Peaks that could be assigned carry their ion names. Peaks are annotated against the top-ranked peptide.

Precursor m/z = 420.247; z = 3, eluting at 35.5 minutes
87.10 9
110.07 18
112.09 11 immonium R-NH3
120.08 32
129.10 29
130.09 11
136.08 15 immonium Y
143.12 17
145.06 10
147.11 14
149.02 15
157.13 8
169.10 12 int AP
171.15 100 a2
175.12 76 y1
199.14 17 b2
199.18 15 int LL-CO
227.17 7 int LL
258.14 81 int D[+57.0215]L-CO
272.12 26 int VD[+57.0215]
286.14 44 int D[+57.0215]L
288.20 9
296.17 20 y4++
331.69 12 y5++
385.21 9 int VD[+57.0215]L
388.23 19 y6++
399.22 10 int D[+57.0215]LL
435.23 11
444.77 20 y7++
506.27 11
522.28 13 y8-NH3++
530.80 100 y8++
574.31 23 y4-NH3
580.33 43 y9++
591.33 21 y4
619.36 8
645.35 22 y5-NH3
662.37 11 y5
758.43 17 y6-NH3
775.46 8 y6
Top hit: VVD[+57.0215]LLAPYRR, 0.90
Modifications: carbamidomethylation on D3
Elemental formula: C57H95N17O15
Intensity explained: 79%
Bond coverage: 7 of 9
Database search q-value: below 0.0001
From protein: ATP synthase subunit beta, chloroplastic (atpB, A0T0D2)
Residues: 139-148
Protein's organism: Phaeodactylum tricornutum
Neutral mass: 1257.719 Da
Order not fixed by the main ion series: P7-R9

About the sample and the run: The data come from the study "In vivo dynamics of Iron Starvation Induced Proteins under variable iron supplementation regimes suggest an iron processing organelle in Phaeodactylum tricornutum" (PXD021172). Source species: Phaeodactylum tricornutum. Experimental condition: material: cells. Digestion protease: trypsin. Acquired on Q Exactive Plus.